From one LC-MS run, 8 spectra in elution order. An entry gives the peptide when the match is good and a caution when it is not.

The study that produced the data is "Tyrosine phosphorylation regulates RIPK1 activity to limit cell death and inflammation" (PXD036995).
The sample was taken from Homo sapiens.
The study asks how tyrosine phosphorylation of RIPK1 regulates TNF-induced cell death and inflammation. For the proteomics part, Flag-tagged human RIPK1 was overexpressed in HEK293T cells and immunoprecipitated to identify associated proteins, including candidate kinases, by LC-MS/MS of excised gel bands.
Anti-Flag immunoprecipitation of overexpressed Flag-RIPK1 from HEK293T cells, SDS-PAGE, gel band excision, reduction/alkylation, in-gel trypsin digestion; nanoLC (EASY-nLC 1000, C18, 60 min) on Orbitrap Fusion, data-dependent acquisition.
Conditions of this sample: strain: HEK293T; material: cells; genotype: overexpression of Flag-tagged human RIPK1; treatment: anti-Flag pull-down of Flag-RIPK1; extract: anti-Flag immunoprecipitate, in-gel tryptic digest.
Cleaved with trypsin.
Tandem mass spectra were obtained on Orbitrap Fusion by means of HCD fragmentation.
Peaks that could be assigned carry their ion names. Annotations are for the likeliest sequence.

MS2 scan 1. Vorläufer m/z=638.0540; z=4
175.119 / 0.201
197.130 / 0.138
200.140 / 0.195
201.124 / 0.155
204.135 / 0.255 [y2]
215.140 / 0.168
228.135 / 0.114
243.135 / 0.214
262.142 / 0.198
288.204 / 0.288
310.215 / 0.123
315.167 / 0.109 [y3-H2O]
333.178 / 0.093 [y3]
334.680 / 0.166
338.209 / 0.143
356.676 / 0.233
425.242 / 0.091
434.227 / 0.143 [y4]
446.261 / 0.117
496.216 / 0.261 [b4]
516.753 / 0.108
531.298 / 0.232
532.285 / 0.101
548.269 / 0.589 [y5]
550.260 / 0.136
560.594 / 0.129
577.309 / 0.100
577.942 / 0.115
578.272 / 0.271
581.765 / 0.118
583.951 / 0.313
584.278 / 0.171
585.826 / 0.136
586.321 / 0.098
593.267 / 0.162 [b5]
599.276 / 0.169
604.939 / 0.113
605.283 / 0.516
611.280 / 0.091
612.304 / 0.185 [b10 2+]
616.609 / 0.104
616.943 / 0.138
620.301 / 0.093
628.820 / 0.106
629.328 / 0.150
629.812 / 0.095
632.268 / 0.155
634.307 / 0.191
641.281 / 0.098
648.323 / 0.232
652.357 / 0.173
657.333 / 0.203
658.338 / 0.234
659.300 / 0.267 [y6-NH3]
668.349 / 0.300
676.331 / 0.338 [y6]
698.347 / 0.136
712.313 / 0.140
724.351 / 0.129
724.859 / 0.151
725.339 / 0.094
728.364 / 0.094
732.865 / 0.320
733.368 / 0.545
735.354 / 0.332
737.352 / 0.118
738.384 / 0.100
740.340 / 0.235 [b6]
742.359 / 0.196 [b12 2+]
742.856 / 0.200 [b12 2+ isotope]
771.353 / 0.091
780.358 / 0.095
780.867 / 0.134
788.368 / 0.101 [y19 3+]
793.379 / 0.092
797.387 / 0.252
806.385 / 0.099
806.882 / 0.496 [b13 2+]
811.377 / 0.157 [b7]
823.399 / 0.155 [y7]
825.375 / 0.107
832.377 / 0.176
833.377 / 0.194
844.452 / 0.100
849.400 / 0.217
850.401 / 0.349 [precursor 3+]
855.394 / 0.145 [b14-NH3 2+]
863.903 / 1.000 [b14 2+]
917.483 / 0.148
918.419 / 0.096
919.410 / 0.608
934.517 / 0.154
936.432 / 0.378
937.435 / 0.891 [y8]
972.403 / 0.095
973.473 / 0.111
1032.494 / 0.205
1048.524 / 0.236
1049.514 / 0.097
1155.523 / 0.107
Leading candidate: VSH(cam)DPFAQQRPYENFQNTEGK
ID confidence: 40%
Other possibilities: (cam)-VSHDPFAQQRPYENFQNTEGK, probability 30%
The site of the modification is ambiguous.

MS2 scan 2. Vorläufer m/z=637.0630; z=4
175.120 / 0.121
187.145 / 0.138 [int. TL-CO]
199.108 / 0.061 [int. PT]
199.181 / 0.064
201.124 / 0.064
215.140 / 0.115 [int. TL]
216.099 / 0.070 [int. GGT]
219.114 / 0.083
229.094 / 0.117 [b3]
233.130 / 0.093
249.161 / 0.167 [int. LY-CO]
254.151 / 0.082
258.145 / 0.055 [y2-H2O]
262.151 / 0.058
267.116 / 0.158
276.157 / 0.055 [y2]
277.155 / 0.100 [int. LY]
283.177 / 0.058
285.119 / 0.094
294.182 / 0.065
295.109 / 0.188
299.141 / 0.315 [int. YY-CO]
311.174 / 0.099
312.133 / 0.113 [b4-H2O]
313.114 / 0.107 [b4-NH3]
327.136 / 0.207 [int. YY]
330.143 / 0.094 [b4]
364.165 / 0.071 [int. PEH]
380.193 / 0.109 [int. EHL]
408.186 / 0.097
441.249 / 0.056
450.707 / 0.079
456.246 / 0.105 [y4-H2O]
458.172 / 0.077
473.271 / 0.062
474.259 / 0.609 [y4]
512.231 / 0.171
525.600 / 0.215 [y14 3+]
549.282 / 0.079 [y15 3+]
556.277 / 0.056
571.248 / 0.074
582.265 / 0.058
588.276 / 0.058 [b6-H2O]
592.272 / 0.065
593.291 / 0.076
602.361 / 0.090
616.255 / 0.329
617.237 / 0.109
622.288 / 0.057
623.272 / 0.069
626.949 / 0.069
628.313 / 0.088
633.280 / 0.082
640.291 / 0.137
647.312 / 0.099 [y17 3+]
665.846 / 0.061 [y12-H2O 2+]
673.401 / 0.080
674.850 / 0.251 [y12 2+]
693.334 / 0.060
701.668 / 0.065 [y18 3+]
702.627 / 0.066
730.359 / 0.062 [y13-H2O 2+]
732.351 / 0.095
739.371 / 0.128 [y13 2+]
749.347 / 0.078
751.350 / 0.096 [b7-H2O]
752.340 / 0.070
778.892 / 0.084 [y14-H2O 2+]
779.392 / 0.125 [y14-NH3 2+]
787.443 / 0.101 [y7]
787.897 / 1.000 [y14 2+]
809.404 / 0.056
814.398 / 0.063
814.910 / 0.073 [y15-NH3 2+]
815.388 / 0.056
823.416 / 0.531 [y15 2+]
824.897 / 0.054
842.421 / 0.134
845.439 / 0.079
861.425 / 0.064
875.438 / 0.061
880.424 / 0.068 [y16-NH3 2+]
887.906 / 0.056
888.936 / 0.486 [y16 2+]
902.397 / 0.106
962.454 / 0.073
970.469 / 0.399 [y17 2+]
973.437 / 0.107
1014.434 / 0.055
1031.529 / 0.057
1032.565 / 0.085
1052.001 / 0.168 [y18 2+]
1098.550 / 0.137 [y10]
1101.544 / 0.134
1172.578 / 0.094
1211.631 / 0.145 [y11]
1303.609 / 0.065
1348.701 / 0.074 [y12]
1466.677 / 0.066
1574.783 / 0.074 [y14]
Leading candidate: NGGTLYYMAPEHLN(-nh3)DVNAKPTEK
ID confidence: 60%
Other possibilities: NGGTLYYMAPEHLNDVN(-nh3)AKPTEK, probability 10%
The site of the modification is ambiguous.

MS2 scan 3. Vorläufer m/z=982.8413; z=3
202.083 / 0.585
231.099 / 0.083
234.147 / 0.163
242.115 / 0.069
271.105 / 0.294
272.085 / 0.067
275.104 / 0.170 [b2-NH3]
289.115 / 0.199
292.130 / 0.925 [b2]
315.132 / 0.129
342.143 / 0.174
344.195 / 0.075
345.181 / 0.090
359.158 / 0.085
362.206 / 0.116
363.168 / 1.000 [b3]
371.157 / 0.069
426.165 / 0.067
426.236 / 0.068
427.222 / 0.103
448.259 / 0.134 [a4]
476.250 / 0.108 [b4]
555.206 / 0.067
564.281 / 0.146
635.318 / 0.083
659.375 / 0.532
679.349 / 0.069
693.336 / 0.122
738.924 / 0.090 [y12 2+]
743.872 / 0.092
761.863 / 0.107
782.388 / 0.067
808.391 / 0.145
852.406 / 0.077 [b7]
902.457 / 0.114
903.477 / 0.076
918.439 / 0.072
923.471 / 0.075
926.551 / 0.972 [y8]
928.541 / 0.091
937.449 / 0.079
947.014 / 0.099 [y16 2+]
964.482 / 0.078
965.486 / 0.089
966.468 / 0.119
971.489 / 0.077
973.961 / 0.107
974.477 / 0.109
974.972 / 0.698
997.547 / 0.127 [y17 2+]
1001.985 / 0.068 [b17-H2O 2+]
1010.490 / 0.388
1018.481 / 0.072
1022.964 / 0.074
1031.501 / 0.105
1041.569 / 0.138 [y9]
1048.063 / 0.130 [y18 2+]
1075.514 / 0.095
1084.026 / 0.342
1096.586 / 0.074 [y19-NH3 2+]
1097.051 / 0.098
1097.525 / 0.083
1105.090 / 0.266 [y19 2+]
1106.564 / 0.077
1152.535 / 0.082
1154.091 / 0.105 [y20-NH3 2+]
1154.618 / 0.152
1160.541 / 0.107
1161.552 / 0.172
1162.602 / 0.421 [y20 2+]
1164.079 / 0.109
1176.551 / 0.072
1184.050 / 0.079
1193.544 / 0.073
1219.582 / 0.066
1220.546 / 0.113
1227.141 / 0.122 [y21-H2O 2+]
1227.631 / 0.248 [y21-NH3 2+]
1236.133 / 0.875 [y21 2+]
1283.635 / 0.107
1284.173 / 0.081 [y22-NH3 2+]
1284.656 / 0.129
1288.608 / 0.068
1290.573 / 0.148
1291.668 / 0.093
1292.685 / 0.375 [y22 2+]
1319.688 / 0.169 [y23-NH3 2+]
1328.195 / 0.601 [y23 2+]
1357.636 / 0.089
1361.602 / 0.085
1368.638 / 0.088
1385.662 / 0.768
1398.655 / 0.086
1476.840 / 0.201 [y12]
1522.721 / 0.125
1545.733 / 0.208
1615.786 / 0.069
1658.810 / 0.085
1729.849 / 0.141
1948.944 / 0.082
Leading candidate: YQAIFDNTTSLTDK(cam)HLDPIRENLGK
ID confidence: 20%
Other possibilities: YQAIFDNTTSLTDKH(cam)LDPIRENLGK, probability 20%
The site of the modification is ambiguous.

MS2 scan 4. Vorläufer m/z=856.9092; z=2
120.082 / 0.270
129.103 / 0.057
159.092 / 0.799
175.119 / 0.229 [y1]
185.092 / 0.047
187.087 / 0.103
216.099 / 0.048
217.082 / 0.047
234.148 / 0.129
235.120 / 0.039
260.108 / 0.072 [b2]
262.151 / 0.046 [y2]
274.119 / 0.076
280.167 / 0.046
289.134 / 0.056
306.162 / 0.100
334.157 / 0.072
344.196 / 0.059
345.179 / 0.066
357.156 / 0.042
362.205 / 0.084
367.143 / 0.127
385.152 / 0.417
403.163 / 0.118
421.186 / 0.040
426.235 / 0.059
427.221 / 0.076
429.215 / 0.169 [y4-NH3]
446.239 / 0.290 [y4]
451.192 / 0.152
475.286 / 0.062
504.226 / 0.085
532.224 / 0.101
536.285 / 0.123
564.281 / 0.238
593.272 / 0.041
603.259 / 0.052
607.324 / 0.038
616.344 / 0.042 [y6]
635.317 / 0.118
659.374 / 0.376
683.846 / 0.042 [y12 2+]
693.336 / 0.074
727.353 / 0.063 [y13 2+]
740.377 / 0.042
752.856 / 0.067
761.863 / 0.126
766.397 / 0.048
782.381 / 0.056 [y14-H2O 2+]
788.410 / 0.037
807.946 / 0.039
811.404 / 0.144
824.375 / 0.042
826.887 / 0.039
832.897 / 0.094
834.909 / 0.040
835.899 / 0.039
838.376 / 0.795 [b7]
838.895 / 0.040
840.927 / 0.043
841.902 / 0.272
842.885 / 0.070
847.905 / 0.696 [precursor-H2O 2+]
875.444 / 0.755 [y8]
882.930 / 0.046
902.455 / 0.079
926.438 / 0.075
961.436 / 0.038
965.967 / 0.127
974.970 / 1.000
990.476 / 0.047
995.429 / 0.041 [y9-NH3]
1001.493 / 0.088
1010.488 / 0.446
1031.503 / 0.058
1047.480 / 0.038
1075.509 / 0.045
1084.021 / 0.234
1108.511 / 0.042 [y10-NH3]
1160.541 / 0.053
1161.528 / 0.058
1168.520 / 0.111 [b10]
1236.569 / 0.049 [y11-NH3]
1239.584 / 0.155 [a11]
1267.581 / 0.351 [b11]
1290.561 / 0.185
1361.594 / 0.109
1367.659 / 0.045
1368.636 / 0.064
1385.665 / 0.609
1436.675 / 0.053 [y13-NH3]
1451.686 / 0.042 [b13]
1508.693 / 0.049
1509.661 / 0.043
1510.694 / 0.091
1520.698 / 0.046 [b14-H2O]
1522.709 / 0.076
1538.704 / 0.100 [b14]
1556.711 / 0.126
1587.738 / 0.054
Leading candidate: MQSLQLDC(cam)VAVPSSR + a sodium ion in place of a proton (+21.982 Da) (site open)
ID confidence: 90%

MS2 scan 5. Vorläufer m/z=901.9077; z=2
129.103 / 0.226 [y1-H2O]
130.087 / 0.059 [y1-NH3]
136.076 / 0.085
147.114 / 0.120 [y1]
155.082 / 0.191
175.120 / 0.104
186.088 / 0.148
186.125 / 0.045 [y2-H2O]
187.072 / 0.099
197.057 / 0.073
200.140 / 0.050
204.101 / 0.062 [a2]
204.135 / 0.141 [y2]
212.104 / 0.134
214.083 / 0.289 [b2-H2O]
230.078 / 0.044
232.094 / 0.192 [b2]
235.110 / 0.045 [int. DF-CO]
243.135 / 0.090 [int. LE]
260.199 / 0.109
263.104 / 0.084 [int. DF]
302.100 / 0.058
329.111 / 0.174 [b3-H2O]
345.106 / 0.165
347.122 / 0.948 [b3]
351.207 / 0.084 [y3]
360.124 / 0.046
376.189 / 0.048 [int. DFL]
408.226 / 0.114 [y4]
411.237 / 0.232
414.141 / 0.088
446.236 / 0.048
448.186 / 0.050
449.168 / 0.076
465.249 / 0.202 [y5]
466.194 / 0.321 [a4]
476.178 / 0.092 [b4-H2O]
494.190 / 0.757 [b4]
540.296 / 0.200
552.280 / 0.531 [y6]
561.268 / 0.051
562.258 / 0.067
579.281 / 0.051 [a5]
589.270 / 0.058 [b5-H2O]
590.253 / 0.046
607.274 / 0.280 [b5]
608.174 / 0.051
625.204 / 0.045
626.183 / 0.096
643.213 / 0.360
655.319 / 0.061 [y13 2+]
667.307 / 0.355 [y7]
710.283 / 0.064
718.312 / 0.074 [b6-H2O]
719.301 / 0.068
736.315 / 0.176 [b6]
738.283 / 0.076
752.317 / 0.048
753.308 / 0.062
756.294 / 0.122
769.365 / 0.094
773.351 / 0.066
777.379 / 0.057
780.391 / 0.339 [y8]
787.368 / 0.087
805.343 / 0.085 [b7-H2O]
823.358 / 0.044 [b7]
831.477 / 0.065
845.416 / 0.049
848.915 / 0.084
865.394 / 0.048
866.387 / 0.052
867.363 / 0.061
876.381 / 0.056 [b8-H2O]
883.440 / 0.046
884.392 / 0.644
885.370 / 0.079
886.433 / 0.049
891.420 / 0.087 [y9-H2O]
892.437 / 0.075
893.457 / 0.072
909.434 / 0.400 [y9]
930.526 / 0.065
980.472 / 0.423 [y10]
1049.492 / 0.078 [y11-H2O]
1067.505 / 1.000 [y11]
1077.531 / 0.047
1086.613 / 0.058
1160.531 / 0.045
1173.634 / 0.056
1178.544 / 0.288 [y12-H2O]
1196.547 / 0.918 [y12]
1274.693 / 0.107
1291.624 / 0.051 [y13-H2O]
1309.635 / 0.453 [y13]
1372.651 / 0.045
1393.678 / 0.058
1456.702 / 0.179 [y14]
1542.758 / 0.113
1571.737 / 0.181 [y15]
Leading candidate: (cam)-SSDFLESAELDSGGFGK
ID confidence: 50%

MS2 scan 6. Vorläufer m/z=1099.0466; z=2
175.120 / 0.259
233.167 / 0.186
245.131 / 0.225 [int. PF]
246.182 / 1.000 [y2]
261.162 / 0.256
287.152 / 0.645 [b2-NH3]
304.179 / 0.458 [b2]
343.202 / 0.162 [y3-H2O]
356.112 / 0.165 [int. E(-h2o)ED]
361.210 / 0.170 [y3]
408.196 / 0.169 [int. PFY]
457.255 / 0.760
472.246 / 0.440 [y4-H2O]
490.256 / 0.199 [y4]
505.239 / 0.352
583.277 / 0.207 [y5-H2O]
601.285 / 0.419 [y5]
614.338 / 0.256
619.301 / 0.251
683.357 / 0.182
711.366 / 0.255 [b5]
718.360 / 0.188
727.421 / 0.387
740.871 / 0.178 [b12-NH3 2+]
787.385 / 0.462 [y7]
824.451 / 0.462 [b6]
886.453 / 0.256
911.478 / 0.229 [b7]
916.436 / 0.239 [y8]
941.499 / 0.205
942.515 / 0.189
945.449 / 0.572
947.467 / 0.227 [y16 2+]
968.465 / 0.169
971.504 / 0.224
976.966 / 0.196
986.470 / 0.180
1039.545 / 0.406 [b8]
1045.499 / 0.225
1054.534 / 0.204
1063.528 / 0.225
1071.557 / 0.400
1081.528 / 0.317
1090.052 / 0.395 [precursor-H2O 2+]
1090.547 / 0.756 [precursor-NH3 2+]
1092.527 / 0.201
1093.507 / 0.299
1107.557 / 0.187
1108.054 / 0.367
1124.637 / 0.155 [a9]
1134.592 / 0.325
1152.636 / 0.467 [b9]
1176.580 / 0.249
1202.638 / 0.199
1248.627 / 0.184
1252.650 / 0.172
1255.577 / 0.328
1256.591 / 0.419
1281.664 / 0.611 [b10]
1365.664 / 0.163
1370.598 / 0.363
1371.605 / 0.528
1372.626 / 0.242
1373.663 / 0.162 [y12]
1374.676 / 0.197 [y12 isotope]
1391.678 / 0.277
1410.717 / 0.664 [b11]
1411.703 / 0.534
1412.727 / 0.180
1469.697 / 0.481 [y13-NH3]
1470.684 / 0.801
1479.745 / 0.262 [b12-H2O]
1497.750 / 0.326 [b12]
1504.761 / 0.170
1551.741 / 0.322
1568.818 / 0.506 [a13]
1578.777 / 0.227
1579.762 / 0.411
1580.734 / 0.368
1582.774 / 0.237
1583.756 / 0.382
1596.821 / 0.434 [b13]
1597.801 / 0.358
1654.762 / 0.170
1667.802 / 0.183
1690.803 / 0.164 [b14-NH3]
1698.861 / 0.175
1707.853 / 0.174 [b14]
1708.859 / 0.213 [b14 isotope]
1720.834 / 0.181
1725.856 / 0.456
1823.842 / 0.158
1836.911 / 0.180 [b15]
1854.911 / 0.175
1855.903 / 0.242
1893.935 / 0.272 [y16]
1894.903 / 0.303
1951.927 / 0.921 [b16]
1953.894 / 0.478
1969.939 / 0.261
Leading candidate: FRPFYLSQLEESVE(-h2o)EDVK
ID confidence: 70%
Other possibilities: FRPFYLSQLEESVEED(-h2o)VK, probability 10%; FRPFYLSQLEESVEE(-h2o)DVK, probability 5%
The site of the modification is ambiguous.

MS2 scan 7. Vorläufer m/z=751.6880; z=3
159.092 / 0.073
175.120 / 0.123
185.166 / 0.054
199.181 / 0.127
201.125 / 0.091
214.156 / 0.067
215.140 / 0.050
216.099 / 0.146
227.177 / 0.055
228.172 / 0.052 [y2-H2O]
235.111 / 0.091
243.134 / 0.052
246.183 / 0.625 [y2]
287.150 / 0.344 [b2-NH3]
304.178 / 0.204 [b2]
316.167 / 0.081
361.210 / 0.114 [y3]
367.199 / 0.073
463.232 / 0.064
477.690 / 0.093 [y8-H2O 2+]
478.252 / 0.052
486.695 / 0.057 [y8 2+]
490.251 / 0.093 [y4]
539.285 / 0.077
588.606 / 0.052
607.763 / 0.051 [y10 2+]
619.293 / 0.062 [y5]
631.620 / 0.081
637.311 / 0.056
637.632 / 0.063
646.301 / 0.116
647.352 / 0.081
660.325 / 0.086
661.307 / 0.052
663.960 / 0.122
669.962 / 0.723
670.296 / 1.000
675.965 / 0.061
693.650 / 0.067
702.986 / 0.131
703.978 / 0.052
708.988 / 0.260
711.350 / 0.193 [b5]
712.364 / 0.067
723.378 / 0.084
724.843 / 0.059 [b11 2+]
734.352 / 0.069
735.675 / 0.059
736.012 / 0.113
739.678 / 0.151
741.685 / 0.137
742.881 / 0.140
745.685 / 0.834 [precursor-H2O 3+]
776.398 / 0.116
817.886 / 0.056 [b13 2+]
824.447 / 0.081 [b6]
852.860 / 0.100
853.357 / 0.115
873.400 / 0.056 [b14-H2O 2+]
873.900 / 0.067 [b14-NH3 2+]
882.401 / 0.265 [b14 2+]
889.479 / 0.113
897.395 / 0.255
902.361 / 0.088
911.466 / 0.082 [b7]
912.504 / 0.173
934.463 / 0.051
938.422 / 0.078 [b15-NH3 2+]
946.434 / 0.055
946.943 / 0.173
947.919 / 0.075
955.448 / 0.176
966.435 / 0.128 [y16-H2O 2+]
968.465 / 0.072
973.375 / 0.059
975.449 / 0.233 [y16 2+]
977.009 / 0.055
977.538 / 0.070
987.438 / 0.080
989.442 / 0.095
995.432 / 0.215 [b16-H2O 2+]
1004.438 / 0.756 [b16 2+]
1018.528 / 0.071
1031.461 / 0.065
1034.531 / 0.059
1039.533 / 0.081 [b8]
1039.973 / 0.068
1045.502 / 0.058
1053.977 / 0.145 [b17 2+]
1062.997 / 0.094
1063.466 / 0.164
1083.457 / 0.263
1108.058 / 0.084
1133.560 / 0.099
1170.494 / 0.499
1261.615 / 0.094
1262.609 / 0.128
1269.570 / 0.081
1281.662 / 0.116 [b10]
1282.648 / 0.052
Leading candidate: FRPFYLSQLEESVEEDVK with a calcium ion in place of two protons (+37.947 Da) (unlocalised)
ID confidence: 90%

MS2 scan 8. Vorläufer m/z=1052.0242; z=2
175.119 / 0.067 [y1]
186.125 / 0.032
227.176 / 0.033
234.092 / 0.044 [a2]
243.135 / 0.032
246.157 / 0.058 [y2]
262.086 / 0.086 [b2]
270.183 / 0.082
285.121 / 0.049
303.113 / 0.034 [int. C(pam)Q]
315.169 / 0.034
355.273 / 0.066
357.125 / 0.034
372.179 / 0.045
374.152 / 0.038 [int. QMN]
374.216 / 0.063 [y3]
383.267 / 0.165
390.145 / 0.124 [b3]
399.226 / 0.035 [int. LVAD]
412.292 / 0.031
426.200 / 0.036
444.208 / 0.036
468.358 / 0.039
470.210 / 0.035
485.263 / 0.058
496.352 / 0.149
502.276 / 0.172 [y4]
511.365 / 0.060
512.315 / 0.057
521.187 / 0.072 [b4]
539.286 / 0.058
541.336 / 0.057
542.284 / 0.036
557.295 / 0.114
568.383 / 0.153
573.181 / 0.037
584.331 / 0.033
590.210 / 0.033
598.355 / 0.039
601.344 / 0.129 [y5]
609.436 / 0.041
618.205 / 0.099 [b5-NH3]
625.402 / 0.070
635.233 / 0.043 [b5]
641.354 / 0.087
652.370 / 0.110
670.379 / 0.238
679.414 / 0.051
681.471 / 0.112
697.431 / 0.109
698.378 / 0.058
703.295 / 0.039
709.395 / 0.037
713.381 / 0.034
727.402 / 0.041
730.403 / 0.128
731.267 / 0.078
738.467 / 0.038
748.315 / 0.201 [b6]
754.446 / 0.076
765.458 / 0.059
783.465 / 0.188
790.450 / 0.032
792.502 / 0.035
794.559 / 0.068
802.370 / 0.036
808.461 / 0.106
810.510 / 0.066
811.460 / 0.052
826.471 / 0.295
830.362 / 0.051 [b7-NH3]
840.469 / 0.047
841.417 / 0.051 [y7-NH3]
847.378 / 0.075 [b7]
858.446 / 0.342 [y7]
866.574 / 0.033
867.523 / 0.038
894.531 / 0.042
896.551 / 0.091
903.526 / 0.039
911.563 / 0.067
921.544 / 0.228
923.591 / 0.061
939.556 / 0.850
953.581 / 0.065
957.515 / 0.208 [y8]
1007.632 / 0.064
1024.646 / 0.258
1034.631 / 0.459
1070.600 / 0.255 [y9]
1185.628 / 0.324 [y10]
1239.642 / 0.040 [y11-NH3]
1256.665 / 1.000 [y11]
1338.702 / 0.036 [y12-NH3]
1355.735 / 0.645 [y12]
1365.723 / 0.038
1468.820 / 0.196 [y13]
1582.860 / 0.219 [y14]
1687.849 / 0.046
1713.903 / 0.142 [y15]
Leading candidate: SC(pam)QMNLVADLVQEVQQAR
ID confidence: 75%